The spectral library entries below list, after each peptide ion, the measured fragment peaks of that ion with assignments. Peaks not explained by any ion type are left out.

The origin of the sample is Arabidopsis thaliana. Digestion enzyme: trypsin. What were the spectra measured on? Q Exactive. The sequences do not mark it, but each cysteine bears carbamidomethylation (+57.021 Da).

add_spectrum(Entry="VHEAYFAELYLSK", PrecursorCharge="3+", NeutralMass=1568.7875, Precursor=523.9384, data={347.230: (466, "y3+"), 366.181: (354, "b3+"), 437.215: (510, "b4+"), 510.296: (560, "y4+"), 600.282: (1000, "b5+"), 623.377: (521, "y5+"), 734.406: (201, "y6-H2O+"), 747.348: (837, "b6+"), 752.429: (702, "y6+"), 818.395: (302, "b7+"), 823.456: (561, "y7+"), 947.428: (326, "b8+")})
ID confidence: firm